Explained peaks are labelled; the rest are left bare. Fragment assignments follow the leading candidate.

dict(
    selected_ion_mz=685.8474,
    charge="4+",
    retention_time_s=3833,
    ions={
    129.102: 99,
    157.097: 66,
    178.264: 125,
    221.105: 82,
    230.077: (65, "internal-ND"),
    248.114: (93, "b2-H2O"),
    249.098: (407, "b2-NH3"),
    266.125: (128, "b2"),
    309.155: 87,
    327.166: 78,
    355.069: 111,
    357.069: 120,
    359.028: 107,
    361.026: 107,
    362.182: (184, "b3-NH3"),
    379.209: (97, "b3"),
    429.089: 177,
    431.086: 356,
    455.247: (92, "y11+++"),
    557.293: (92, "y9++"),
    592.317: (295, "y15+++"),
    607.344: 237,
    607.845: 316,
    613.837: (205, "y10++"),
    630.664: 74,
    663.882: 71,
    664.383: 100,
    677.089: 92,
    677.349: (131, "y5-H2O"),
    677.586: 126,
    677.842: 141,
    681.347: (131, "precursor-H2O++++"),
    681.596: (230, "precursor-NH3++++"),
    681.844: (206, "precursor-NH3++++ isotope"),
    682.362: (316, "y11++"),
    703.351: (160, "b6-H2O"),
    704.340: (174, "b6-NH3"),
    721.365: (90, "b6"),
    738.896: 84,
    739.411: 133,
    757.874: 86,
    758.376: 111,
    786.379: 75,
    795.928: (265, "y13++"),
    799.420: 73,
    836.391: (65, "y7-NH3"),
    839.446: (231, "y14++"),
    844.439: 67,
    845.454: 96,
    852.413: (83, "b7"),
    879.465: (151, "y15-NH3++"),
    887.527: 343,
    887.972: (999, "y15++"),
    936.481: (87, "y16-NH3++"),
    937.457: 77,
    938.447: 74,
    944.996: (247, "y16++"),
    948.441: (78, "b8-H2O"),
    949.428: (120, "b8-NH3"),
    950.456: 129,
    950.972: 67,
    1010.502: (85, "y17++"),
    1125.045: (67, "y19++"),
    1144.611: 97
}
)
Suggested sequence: QHILNDMNPSNLHLFISAYNSRR
Posterior probability: 0.99
Other candidates: n/a
Modified residues: none
Chemical formula: C119H186N38O35S
Calculated monoisotopic mass: 2739.3664 Da
Error: -2.1 ppm
Explained intensity: 57%
From protein: Protein NDRG1 (Ndrg1, Q62433)
Protein positions: 213-235
Taxon: Mus musculus

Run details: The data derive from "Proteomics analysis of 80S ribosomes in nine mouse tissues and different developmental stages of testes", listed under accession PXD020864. Organism(s): Mus musculus. Recorded for this sample: material: kidney; time: adult; extract: 80S ribosome (monosome) proteins. Digested with trypsin. For these measurements the instrument was Orbitrap Fusion Lumos and fragmentation was done by HCD.